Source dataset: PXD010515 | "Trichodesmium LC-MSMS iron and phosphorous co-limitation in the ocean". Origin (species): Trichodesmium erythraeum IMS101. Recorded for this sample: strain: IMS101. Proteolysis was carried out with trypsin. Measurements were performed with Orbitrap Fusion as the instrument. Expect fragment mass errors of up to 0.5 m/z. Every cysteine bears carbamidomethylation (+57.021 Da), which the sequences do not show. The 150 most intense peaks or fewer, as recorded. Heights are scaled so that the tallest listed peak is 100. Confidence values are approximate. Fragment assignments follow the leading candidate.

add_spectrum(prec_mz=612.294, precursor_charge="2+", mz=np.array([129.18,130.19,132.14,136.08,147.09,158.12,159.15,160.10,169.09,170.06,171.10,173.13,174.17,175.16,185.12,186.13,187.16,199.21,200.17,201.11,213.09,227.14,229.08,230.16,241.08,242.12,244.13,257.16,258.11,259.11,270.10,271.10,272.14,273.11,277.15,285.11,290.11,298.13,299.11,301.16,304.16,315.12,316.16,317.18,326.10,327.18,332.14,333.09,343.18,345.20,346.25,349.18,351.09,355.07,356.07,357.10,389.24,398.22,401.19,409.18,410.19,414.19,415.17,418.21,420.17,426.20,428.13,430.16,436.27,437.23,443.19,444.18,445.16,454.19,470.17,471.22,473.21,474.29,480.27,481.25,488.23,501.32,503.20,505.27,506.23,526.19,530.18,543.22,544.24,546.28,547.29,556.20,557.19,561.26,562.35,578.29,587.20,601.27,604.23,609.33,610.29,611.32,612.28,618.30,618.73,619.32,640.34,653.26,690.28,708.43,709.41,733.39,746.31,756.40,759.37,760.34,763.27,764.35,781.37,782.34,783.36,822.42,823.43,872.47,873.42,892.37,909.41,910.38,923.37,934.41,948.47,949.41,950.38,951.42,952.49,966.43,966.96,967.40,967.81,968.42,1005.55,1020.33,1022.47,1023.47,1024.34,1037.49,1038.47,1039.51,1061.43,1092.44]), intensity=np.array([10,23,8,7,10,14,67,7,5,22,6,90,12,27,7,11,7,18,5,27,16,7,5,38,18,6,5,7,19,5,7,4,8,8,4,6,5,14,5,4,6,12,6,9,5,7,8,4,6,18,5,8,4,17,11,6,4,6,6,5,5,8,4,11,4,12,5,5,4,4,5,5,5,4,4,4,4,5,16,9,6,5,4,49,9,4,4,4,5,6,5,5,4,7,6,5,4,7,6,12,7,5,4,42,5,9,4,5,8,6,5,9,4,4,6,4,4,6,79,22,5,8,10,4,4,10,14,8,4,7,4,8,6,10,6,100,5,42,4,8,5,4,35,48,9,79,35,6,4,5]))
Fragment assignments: Y immonium 136.08; y1-NH3 158.12; y1 175.16; a2 230.16; b2 258.11; y2-H2O 272.14; y2 290.11; b3 315.12; y3-NH3 401.19; y3 418.21; b4-NH3 426.20; b4 443.19; y4-NH3 488.23; y4 505.27; y4 isotope 506.23; y5-NH3 601.27; y5 618.30; y6-NH3 764.35; y6 781.37; y6 isotope 782.34; y7-NH3 892.37; y7 909.41; y7 isotope 910.38; b8 934.41; y8-H2O 948.47; y8-NH3 949.41; y8-NH3 isotope 950.38; y8 966.43; y9 1037.49; y9 isotope 1038.47
Possible sequences:
#1 WAGQYLSQDR, 0.99
Modifications: none
Elemental formula: C54H78N16O17
Bond coverage: 9 of 9
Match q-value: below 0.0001
From protein: Alpha/beta hydrolase fold (Tery_4162, Q10X56)
Position in protein: 142-151
Measured neutral mass: 1222.573 Da